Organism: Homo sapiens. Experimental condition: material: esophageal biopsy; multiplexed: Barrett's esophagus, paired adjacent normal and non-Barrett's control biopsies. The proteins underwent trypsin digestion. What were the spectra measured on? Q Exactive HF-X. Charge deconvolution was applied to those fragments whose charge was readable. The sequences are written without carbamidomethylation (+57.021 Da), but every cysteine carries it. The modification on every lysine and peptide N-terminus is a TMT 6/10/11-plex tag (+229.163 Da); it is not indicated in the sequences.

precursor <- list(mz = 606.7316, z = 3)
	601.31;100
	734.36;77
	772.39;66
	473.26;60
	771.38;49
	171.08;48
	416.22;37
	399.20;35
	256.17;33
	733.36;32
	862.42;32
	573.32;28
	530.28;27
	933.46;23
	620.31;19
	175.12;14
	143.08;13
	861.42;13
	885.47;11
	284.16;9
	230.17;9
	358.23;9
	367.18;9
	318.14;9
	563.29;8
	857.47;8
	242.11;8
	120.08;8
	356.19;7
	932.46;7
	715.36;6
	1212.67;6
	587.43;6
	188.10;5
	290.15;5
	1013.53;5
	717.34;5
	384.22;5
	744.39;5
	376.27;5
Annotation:
y1 +K 376.27
b1 +K 587.43
tag ion 230.17
Ranked matches:
1. KPPPVPALPSK	unlikely, 35%
2. KPPPPSAPVIK	unlikely, 25%
3. something else	possible, 40%
Another sequence also explains some of the peaks.
Measured neutral mass: 1817.173 Da